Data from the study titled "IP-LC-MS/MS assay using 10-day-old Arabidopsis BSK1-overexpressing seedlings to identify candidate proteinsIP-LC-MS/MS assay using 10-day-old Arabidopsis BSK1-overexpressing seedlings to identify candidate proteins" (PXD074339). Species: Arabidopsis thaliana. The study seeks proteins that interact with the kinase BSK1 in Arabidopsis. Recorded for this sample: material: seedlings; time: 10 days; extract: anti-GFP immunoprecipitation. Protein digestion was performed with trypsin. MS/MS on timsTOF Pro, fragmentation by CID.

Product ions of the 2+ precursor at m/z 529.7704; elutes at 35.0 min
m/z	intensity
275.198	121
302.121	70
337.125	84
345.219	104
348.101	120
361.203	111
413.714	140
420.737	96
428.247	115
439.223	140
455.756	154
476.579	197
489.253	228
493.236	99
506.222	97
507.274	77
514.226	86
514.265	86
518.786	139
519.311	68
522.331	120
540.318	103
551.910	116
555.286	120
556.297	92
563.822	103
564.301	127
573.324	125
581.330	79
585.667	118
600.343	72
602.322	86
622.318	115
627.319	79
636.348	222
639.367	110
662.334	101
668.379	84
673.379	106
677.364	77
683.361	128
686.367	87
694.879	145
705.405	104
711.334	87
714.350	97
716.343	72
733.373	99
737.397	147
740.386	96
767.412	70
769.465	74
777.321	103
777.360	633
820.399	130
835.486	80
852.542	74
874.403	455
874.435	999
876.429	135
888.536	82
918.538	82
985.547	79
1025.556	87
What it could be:
1) ALPDSVDWR [95%]
Bond coverage: 4 of 8
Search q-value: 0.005
Cleavage: one end was not made by the enzyme
Residues whose order the peaks leave open: A1-L2, S5-D7, W8-R9
Peak identities: 361.203 y2, 662.334 y5, 777.360 y6, 874.403 y7